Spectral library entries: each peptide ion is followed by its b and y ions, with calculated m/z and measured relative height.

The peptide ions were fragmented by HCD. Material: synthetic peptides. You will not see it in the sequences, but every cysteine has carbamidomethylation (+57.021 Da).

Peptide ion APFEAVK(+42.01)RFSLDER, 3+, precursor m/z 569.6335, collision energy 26
[169.097,107] b2
[175.119,24] y1
[304.162,262] y2
[316.166,36] b3
[445.208,48] b4
[461.741,24] y7²⁺
[471.264,24] b8²⁺
[516.245,12] b5
[544.798,12] b9²⁺
[546.793,59] y8²⁺
[588.314,24] b10²⁺
[596.328,107] y9²⁺
[619.305,24] y5
[631.846,345] y10²⁺
[696.367,500] y11²⁺
[702.370,107] b12²⁺
[766.373,12] y6
[769.902,999] y12²⁺
[818.428,131] y13²⁺
[1088.589,36] b9

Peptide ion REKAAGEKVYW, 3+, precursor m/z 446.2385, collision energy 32
[205.097,559] y1
[243.145,300] b4²⁺
[278.664,110] b5²⁺
[286.151,140] b2
[362.687,20] y5²⁺
[368.160,210] y2
[371.696,80] b7²⁺
[414.246,509] b3
[435.743,789] b8²⁺
[485.283,999] b4
[556.320,120] b5
[566.809,310] b10²⁺
[595.324,40] y4
[613.342,90] b6
[724.366,50] y5
[742.384,420] b7
[781.388,80] y6
[852.425,30] y7
[870.479,140] b8

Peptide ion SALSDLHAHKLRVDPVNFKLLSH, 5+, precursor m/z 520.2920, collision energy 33
[156.077,999] y1
[159.076,470] b2
[235.142,20] y4²⁺
[243.109,380] y2
[272.160,50] b3
[299.190,50] y5²⁺
[356.193,150] y3
[372.724,70] y6²⁺
[429.745,60] y7²⁺
[469.277,310] y4
[479.279,110] y8²⁺
[513.300,20] y13³⁺
[527.806,170] y9²⁺
[555.998,10] y14³⁺
[585.319,30] y10²⁺
[597.372,140] y5
[601.684,100] y15³⁺
[625.363,160] y16³⁺
[634.854,20] y11²⁺
[665.373,30] b12²⁺
[671.050,140] y17³⁺
[708.745,40] y18³⁺
[744.440,60] y6
[747.087,50] y19³⁺
[748.087,10] b20³⁺
[769.446,20] y13²⁺
[776.097,140] y20³⁺
[833.494,40] y14²⁺
[858.483,80] y7
[902.023,40] y15²⁺
[937.542,20] y16²⁺
[957.552,30] y8
[1054.604,70] y9

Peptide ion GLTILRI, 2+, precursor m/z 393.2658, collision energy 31
[132.102,20] y1
[171.113,210] b2
[272.160,60] b3
[288.203,240] y2
[327.719,110] b6²⁺
[401.287,839] y3
[514.371,470] y4
[615.419,999] y5